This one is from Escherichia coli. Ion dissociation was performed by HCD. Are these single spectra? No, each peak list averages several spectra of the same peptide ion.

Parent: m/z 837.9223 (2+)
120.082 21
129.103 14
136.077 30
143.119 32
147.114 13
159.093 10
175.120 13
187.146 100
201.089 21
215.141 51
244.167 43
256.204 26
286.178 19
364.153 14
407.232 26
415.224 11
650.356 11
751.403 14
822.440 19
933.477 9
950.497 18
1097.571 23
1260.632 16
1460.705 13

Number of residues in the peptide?
A total of 15 residues.

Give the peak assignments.
147.11 y1 +K; 244.17 y2 +P; 407.23 y3 +Y; 650.36 y6 +SGV; 751.40 y7 +T; 822.44 y8 +A; 950.50 y9 +Q; 1097.57 y10 +F; 1260.63 y11 +Y; 1460.71 y13 +AE; 215.14 b2 +TI; 286.18 b3 +A; 415.22 b4 +E; 129.10 y1-H2O; 933.48 y9-NH3; 187.15 a2; 201.09 internal AE; 364.15 internal AEY; 120.08 immonium F; 136.08 immonium Y

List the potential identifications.
TIAEYFQATSGVYPK
Match probability: 99%